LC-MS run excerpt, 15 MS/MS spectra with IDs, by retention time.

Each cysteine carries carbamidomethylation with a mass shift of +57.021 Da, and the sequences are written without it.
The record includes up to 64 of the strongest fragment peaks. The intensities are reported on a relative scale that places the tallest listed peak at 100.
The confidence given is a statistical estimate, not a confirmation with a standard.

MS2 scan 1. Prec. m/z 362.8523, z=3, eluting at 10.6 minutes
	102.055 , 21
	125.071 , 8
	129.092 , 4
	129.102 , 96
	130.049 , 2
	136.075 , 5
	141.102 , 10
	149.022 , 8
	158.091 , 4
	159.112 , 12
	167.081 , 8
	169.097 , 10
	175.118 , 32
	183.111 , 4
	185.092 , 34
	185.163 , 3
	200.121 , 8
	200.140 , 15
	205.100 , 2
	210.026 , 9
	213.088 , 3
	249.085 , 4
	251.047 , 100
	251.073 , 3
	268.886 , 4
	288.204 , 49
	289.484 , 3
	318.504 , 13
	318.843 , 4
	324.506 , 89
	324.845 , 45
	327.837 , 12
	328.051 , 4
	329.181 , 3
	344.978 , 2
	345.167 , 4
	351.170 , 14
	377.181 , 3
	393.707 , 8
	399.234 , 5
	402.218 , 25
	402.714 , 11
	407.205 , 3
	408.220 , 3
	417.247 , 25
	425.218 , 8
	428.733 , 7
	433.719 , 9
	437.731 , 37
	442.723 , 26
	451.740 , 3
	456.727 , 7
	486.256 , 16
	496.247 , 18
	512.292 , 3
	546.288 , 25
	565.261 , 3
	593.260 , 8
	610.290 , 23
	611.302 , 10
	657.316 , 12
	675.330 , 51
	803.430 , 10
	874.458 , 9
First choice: DPAKEEELR
Conf.: high, 99%
PTMs: none
Error: -0.2 ppm
Order not fixed by the main ion series: none
What each peak is:
175.118,y1
288.204,y2
417.247,y3
546.288,y4
675.330,y5
803.430,y6
402.218,y6++
874.458,y7
437.731,y7++
486.256,y8++
213.088,b2
456.727,b8++
158.091,y1-NH3
399.234,y3-H2O
200.121,y3-H2O++
657.316,y5-H2O
393.707,y6-NH3++
428.733,y7-H2O++
185.092,a2
329.181,int(AKE)
102.055,immonium E

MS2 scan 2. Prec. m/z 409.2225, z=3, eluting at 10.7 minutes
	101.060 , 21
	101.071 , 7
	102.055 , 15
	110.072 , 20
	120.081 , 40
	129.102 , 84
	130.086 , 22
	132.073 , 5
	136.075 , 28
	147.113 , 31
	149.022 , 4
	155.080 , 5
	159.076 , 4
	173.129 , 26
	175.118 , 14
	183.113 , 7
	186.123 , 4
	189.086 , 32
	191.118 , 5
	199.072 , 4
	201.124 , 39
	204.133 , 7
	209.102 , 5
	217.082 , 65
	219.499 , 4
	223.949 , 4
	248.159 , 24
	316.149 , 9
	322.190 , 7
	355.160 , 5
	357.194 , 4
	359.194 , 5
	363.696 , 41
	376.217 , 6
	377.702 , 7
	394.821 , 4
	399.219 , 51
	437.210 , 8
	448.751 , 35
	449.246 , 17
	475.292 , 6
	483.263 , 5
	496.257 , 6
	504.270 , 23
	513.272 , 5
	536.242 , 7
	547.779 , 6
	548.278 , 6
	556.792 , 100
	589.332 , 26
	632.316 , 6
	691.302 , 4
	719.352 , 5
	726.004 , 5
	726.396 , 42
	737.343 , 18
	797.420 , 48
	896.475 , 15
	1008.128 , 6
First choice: ISEVAHNVQTK
Conf.: high, 99%
PTMs: none
Error: -0.5 ppm
Order not fixed by the main ion series: none
What each peak is:
147.113,y1
248.159,y2
376.217,y3
475.292,y4
589.332,y5
726.396,y6
363.696,y6++
797.420,y7
399.219,y7++
448.751,y8++
513.272,y9++
556.792,y10++
201.124,b2
129.102,y1-H2O
130.086,y1-NH3
359.194,y3-NH3
504.270,y9-H2O++
547.779,y10-H2O++
548.278,y10-NH3++
183.113,b2-H2O
173.129,a2
189.086,int(SE-CO)
199.072,int(SE-H2O)
209.102,int(AH)
217.082,int(SE)
316.149,int(SEV)
101.071,immonium Q
102.055,immonium E
110.072,immonium H

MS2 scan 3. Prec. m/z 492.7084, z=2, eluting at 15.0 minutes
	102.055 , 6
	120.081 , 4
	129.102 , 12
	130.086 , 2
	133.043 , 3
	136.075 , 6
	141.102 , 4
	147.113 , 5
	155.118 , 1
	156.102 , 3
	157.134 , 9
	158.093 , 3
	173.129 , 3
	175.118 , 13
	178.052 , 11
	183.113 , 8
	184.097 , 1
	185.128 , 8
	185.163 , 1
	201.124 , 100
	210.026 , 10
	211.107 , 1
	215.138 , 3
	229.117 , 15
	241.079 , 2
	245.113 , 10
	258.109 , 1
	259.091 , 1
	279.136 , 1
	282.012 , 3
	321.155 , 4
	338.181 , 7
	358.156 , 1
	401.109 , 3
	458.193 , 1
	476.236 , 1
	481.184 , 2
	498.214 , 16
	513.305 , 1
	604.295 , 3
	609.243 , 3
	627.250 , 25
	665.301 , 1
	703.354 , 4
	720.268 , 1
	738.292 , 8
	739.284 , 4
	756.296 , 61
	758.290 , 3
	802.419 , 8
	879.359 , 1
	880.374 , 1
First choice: DLEECYR
Conf.: high, 99%
PTMs: only the fixed ones
Error: +0.4 ppm
Order not fixed by the main ion series: D1-L2
What each peak is:
175.118,y1
338.181,y2
498.214,y3
627.250,y4
756.296,y5
229.117,b2
358.156,b3
158.093,y1-NH3
321.155,y2-NH3
481.184,y3-NH3
609.243,y4-H2O
738.292,y5-H2O
211.107,b2-H2O
201.124,a2
241.079,int(EE-H2O)
259.091,int(EE)
102.055,immonium E
133.043,immonium C(cam)
136.075,immonium Y

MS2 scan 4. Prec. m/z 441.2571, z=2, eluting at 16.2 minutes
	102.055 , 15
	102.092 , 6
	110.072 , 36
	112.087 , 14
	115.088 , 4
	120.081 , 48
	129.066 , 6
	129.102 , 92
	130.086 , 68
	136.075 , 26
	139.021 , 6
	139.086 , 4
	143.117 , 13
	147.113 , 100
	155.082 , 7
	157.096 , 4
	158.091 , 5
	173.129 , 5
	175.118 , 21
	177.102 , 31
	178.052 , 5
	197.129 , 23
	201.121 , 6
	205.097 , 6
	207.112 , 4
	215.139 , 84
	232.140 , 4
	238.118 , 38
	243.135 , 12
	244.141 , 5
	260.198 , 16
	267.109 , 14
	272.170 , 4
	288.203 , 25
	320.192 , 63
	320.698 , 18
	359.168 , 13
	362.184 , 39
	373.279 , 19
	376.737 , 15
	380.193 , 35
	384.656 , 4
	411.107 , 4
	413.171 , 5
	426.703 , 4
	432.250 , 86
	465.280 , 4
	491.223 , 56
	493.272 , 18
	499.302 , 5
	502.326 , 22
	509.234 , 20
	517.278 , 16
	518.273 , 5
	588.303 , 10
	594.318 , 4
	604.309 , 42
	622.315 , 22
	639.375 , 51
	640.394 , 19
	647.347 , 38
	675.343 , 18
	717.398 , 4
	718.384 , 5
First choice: EIHELIK
Conf.: high, 99%
PTMs: none
Error: -2.5 ppm
Order not fixed by the main ion series: none
What each peak is:
147.113,y1
260.198,y2
373.279,y3
502.326,y4
639.375,y5
320.192,y5++
376.737,y6++
243.135,b2
380.193,b3
509.234,b4
622.315,b5
129.102,y1-H2O
130.086,y1-NH3
362.184,b3-H2O
491.223,b4-H2O
604.309,b5-H2O
717.398,b6-H2O
102.055,a1
215.139,a2
432.250,prec-H2O++
267.109,int(HE)
110.072,immonium H

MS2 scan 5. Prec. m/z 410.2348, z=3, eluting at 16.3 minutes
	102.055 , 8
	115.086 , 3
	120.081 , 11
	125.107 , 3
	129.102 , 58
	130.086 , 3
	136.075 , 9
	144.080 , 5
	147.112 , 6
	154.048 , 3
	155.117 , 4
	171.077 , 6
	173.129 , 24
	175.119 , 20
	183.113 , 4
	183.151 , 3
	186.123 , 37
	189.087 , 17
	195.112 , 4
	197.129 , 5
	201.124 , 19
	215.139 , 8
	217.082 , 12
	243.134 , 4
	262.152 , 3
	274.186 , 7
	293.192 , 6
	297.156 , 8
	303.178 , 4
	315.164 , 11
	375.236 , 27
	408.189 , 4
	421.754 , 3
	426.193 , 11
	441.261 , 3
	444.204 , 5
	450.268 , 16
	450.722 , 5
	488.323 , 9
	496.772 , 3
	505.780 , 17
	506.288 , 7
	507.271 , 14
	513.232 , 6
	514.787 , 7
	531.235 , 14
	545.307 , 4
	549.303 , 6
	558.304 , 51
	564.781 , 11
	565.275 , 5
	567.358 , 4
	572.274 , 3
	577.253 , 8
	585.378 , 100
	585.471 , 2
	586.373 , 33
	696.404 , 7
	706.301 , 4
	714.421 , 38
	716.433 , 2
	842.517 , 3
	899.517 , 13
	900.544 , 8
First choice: LSEGKEPLTVR
Conf.: high, 99%
PTMs: none
Error: +0.2 ppm
Order not fixed by the main ion series: none
What each peak is:
175.119,y1
274.186,y2
375.236,y3
488.323,y4
585.378,y5
293.192,y5++
714.421,y6
842.517,y7
421.754,y7++
899.517,y8
450.268,y8++
514.787,y9++
558.304,y10++
201.124,b2
567.358,y5-H2O
696.404,y6-H2O
441.261,y8-H2O++
505.780,y9-H2O++
549.303,y10-H2O++
183.113,b2-H2O
173.129,a2
186.123,int(GK)
189.087,int(SE-CO)
197.129,int(LT-H2O)
215.139,int(LT)
217.082,int(SE)
297.156,int(EGK-H2O)
315.164,int(EGK)
102.055,immonium E

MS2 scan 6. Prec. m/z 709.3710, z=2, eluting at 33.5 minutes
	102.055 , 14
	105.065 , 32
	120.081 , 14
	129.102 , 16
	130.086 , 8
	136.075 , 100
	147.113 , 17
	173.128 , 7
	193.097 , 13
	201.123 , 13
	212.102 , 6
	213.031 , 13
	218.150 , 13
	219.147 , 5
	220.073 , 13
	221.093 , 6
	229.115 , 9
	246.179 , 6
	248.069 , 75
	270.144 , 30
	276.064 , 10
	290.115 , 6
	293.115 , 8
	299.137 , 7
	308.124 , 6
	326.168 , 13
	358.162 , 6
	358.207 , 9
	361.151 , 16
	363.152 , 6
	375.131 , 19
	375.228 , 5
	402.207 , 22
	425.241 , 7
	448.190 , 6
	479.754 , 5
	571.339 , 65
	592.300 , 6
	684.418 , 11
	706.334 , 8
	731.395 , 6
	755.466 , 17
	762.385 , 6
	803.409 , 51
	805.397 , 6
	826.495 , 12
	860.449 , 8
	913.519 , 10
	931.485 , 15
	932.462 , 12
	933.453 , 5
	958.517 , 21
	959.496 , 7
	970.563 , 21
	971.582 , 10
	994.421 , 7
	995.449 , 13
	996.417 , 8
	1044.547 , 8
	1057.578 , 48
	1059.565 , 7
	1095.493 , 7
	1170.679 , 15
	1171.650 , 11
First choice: SCLSGSAALPVEVK
Conf.: high, 99%
PTMs: only the fixed ones
Error: -0.6 ppm
Order not fixed by the main ion series: S1-C2, P10-V11
What each peak is:
147.113,y1
246.179,y2
375.228,y3
571.339,y5
684.418,y6
755.466,y7
826.495,y8
913.519,y9
970.563,y10
1057.578,y11
1170.679,y12
248.069,b2
361.151,b3
448.190,b4
129.102,y1-H2O
130.086,y1-NH3
220.073,a2
326.168,int(PVE)
102.055,immonium E

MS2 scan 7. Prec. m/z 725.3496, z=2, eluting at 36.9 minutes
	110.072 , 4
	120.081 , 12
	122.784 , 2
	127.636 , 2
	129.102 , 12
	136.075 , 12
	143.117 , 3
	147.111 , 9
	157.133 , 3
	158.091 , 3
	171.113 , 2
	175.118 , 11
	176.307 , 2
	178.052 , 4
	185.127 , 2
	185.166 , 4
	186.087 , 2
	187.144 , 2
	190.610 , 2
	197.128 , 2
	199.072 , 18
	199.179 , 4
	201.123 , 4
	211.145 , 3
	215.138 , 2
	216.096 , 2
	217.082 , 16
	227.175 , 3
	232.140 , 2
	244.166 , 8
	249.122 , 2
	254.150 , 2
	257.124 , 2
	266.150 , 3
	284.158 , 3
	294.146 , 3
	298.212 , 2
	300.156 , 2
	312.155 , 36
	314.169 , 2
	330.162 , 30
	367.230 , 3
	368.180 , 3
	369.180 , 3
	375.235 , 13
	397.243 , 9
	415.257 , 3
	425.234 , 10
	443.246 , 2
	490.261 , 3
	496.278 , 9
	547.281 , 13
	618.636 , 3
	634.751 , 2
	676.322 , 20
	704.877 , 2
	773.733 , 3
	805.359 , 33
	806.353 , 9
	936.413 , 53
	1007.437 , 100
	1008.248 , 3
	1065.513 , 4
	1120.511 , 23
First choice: ESLIAMEEGDSLR
Conf.: high, 99%
PTMs: none
Error: +2.0 ppm
Order not fixed by the main ion series: E1-S2, S11-L12
What each peak is:
175.118,y1
375.235,y3
490.261,y4
547.281,y5
676.322,y6
805.359,y7
936.413,y8
1007.437,y9
1120.511,y10
217.082,b2
330.162,b3
443.246,b4
158.091,y1-NH3
199.072,b2-H2O
312.155,b3-H2O
425.234,b4-H2O
496.278,b5-H2O
157.133,int(IA-CO)
185.127,int(IA)
199.179,int(LI-CO)
201.123,int(SL)
227.175,int(LI)
298.212,int(LIA)

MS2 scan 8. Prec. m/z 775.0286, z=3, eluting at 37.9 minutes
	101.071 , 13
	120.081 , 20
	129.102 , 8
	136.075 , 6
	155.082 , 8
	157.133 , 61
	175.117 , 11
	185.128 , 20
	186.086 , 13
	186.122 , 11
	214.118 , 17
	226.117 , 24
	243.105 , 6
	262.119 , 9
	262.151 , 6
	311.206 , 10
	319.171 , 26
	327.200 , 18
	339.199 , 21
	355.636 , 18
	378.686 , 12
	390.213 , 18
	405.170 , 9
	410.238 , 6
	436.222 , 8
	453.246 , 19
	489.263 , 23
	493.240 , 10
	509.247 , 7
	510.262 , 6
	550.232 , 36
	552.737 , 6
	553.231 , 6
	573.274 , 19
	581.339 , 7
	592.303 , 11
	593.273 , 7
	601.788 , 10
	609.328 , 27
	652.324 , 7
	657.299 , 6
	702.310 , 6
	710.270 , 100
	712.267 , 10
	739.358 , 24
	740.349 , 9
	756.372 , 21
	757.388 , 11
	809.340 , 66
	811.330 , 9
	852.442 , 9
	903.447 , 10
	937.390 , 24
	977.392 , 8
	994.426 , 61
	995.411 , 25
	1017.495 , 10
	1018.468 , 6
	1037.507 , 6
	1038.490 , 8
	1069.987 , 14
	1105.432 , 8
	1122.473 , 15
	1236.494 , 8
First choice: AIPGALNGVM(+15.99)FNQGQVCCAGSR
Conf.: high, 99%
PTMs: oxidation on M10
Error: -1.2 ppm
Order not fixed by the main ion series: A1-I2, P3-G4, L6-N12
What each peak is:
175.117,y1
262.151,y2
319.171,y3
390.213,y4
550.232,y5
710.270,y6
355.636,y6++
809.340,y7
405.170,y7++
937.390,y8
994.426,y9
1122.473,y10
1069.987,y20++
185.128,b2
339.199,b4
410.238,b5
977.392,y9-NH3
1105.432,y10-NH3
552.737,y10-H2O++
553.231,y10-NH3++
157.133,a2
311.206,a4
155.082,int(PG)
186.086,int(QG)
226.117,int(PGA)
243.105,int(NQ)
262.119,int(FN)
453.246,int(PGALN)
510.262,int(PGALNG)
101.071,immonium Q
120.081,immonium F

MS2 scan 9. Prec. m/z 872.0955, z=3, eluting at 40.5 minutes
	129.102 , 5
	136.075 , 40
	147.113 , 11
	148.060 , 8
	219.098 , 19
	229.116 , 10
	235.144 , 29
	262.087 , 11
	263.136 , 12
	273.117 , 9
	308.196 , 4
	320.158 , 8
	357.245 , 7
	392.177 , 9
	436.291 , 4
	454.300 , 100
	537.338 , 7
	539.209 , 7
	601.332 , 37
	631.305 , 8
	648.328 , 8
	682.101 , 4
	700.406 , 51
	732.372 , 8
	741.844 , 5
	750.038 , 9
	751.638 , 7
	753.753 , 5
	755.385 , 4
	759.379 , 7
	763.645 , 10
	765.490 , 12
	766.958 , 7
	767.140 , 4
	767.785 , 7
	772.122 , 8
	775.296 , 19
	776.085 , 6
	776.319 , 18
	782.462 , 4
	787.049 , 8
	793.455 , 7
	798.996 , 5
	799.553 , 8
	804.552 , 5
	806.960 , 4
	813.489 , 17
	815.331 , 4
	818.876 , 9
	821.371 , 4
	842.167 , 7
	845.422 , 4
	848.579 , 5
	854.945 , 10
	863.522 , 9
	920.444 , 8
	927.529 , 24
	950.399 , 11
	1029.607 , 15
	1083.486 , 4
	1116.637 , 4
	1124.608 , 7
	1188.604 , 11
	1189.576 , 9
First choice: VYGTNLTGNYANSANM(+15.99)NLVM(+15.99)PPIK
Conf.: high, 99%
PTMs: oxidation on M16 and oxidation on M20
Error: +3.0 ppm
Order not fixed by the main ion series: V1-Y2, T4-L6, T7-N9, A11-A14, N15-M16, P22-I23
What each peak is:
147.113,y1
357.245,y3
454.300,y4
601.332,y5
700.406,y6
813.489,y7
927.529,y8
1188.604,y10
263.136,b2
320.158,b3
648.328,b6
920.444,b9
1083.486,b10
129.102,y1-H2O
436.291,y4-H2O
537.338,y5-CH4SO
1124.608,y10-CH4SO
631.305,b6-NH3
235.144,a2
273.117,int(GTN)
308.196,int(PPI)
136.075,immonium Y

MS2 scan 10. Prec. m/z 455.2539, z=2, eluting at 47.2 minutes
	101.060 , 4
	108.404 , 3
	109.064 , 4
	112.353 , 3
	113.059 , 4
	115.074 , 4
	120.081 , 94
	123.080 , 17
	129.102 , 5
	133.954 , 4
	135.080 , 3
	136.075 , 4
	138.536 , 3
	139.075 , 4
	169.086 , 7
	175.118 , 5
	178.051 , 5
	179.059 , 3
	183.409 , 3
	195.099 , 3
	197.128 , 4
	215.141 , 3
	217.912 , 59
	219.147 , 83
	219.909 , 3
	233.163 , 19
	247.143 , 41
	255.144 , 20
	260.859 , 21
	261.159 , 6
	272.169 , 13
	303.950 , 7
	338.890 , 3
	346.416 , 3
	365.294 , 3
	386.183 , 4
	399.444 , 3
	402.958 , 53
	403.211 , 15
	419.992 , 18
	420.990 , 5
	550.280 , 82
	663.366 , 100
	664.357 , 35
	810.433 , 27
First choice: VFIFMPR
Conf.: high, 99%
PTMs: none
Error: -1.1 ppm
Order not fixed by the main ion series: none
What each peak is:
175.118,y1
272.169,y2
403.211,y3
550.280,y4
663.366,y5
810.433,y6
247.143,b2
255.144,y2-NH3
386.183,y3-NH3
219.147,a2
233.163,int(FI-CO)
261.159,int(FI)
120.081,immonium F

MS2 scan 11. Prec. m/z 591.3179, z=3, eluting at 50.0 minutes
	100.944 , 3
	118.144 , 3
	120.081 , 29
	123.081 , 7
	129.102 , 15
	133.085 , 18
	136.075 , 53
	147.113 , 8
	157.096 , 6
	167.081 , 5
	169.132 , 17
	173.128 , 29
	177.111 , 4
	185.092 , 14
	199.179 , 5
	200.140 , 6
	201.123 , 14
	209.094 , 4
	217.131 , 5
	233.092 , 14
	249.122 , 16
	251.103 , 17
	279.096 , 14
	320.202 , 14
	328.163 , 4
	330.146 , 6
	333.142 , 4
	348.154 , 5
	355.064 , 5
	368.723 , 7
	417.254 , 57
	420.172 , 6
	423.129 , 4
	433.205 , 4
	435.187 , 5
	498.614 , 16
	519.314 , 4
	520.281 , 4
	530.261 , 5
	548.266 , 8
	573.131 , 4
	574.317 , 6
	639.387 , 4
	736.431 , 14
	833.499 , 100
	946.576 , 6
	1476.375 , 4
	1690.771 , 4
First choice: YDPSYSLIPPHLTLR
Conf.: fairly high, 90%
PTMs: none
Error: +0.8 ppm
Order not fixed by the main ion series: Y1-D2, P3-L7, H11-R15
What each peak is:
639.387,y5
320.202,y5++
368.723,y6++
833.499,y7
417.254,y7++
946.576,y8
279.096,b2
251.103,a2
348.154,a3
157.096,int(PS-CO)
167.081,int(PS-H2O)
173.128,int(SL-CO)
185.092,int(PS)
201.123,int(SL)
435.187,int(PSYS)
548.266,int(PSYSL)
136.075,immonium Y

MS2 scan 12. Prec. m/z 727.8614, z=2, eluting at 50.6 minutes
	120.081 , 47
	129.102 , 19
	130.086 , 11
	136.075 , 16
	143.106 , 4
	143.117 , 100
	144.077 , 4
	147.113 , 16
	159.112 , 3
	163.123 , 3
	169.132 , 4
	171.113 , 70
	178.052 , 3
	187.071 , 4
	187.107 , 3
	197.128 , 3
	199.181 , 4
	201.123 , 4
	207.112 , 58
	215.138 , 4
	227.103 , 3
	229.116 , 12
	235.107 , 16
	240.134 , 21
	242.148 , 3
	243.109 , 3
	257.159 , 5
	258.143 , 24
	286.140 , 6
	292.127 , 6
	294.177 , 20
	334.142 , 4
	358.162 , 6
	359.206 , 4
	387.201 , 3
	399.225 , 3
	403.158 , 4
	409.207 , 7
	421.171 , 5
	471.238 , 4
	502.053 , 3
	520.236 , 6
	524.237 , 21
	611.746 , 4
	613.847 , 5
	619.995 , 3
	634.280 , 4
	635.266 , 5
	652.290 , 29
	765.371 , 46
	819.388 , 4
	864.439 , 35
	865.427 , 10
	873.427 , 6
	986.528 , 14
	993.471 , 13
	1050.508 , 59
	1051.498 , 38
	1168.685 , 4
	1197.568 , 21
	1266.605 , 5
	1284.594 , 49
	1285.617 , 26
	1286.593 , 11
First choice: AVSFGEVLQDDFK
Conf.: high, 99%
PTMs: none
Error: -0.5 ppm
Order not fixed by the main ion series: A1-V2
What each peak is:
147.113,y1
294.177,y2
409.207,y3
524.237,y4
652.290,y5
765.371,y6
864.439,y7
993.471,y8
1050.508,y9
1197.568,y10
1284.594,y11
171.113,b2
258.143,b3
129.102,y1-H2O
130.086,y1-NH3
634.280,y5-H2O
635.266,y5-NH3
1266.605,y11-H2O
240.134,b3-H2O
387.201,b4-H2O
143.117,a2
159.112,int(VS-CO)
187.071,int(GE)
187.107,int(VS)
201.123,int(EV-CO)
207.112,int(SF-CO)
229.116,int(EV)
235.107,int(SF)
242.148,int(LQ)
286.140,int(GEV)
292.127,int(SFG)
421.171,int(SFGE)
120.081,immonium F

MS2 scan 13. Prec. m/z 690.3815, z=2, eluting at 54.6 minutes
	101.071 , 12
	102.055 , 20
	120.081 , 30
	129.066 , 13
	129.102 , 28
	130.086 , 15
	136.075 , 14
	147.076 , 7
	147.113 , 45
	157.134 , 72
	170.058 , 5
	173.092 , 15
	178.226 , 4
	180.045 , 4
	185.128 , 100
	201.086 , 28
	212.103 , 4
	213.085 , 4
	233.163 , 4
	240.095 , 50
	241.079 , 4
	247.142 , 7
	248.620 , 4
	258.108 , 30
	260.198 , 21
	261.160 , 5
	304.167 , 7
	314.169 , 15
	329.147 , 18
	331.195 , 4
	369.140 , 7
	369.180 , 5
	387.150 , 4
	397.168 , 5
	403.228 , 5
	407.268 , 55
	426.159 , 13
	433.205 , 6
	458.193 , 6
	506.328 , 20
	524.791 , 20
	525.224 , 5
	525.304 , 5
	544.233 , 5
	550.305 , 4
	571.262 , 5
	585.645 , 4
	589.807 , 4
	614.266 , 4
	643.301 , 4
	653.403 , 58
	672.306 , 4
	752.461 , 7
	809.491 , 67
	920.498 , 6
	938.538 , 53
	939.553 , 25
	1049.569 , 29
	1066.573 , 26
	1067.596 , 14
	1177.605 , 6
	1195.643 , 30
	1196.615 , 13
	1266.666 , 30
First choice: IAEQEGVFVFLK
Conf.: high, 99%
PTMs: none
Error: -0.9 ppm
Order not fixed by the main ion series: none
What each peak is:
147.113,y1
260.198,y2
407.268,y3
506.328,y4
653.403,y5
752.461,y6
809.491,y7
938.538,y8
1066.573,y9
1195.643,y10
1266.666,y11
185.128,b2
314.169,b3
571.262,b5
129.102,y1-H2O
130.086,y1-NH3
1049.569,y9-NH3
524.791,y9-H2O++
1177.605,y10-H2O
589.807,y10-NH3++
157.134,a2
173.092,int(AE-CO)
201.086,int(AE)
233.163,int(FL-CO)
240.095,int(EQ-H2O)
247.142,int(VF)
258.108,int(EQ)
261.160,int(FL)
304.167,int(GVF)
329.147,int(AEQ)
369.140,int(EQE-H2O)
387.150,int(EQE)
433.205,int(EGVF)
101.071,immonium Q
102.055,immonium E
120.081,immonium F

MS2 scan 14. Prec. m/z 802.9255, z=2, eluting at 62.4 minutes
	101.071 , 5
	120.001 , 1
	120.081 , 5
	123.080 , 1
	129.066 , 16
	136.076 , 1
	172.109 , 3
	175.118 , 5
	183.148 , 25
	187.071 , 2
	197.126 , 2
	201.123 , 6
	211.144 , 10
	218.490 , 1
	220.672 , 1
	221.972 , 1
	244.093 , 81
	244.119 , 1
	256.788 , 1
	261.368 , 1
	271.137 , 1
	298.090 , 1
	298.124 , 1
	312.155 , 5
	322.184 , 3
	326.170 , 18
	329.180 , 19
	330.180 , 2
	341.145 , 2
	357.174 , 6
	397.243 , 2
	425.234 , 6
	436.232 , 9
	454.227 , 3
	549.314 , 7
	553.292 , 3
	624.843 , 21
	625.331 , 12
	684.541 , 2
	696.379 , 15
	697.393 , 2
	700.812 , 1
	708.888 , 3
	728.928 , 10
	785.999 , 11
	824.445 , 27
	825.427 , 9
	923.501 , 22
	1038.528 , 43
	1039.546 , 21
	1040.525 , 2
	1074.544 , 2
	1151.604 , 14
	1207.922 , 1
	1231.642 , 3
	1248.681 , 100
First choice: GADLPIDVQFINFR
Conf.: high, 99%
PTMs: none
Error: +0.4 ppm
Order not fixed by the main ion series: G1-A2
What each peak is:
175.118,y1
322.184,y2
436.232,y3
549.314,y4
696.379,y5
824.445,y6
923.501,y7
1038.528,y8
1151.604,y9
1248.681,y10
624.843,y10++
129.066,b2
244.093,b3
357.174,b4
454.227,b5
1231.642,y10-NH3
101.071,a2
329.180,a4
183.148,int(LP-CO)
187.071,int(AD)
211.144,int(LP)
326.170,int(DLP)
553.292,int(PIDVQ)
120.081,immonium F

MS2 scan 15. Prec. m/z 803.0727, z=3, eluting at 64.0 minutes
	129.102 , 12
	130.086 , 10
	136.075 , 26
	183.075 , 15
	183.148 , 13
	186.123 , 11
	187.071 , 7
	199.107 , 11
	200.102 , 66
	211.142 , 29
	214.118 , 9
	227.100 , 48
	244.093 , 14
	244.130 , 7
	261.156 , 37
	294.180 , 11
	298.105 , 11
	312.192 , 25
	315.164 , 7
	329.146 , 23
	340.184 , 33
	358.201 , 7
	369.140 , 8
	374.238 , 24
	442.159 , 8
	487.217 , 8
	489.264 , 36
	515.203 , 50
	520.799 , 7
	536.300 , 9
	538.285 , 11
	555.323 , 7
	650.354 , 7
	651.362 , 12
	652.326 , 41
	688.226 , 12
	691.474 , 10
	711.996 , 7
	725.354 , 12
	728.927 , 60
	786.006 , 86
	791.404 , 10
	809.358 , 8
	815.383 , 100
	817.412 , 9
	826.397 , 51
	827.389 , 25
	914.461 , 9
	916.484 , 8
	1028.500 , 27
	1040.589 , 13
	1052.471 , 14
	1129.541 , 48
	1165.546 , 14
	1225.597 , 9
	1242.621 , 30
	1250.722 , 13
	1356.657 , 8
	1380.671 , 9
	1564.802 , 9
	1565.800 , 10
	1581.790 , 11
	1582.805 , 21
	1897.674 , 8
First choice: AQEGEPLTPELLTNVYYDLNK
Conf.: high, 99%
PTMs: none
Error: +0.3 ppm
Order not fixed by the main ion series: A1-Q2, G4-E5, P6-L7, P9-E10, N20-K21
What each peak is:
261.156,y2
374.238,y3
489.264,y4
652.326,y5
815.383,y6
914.461,y7
1028.500,y8
1129.541,y9
1242.621,y10
1581.790,y13
791.404,y13++
200.102,b2
329.146,b3
515.203,b5
725.354,b7
826.397,b8
1052.471,b10
1165.546,b11
129.102,y1-H2O
130.086,y1-NH3
244.130,y2-NH3
1225.597,y10-NH3
1564.802,y13-NH3
183.075,b2-NH3
369.140,b4-NH3
809.358,b8-NH3
183.148,int(PL-CO)
186.123,int(NV-CO)
187.071,int(EG)
199.107,int(TP)
211.142,int(PL)
214.118,int(NV)
227.100,int(EP)
294.180,int(PLT-H2O)
312.192,int(PLT)
315.164,int(TNV)
340.184,int(EPL)
442.159,int(YYD)
538.285,int(PLTPE)
136.075,immonium Y
1565.800,y13-NH3 iso1

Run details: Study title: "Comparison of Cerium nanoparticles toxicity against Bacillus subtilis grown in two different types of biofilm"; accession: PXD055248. In terms of species, the sample is from Bacillus subtilis. Sample conditions: strain: NCIB3610. Digestion was done with trypsin. Mass spectrometer: Q Exactive.